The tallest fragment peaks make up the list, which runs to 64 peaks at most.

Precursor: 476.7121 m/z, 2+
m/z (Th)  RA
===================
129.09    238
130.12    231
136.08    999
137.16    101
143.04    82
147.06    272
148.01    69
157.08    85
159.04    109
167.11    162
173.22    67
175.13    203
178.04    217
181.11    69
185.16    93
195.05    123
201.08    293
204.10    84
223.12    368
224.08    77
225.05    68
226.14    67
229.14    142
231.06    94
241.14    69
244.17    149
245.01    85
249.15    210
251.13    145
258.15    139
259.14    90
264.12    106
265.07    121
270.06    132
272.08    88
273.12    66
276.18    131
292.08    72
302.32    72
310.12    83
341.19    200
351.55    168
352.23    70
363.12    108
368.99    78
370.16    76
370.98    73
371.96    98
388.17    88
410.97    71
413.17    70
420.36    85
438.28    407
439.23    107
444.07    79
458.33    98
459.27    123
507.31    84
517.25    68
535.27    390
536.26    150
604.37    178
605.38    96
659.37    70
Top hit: YSPS[+79.9663]PPPK (prob. 98%)
Chemical formula: C41H62N9O15P
Monoisotopic mass: 951.4103 Da
Precursor mass error: -0.7 ppm
Bonds covered: 5 of 7
Protein match: Serine/arginine repetitive matrix protein 1 (Srrm1, Q52KI8)
Residues: 623-630
Taxon: Mus musculus
Neutral mass: 951.410 Da
Peak labels: 147.06 -> y1; 244.17 -> y2; 341.19 -> y3; 438.28 -> y4; 251.13 -> b2; 129.09 -> y1-H2O; 507.31 -> y5-H3PO4; 604.37 -> y6-H3PO4; 223.12 -> a2; 439.23 -> y4 13C

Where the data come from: The biological material was derived from Mus musculus. MS instrument: Orbitrap Fusion Lumos. Fragment m/z values are accurate only to about 0.5.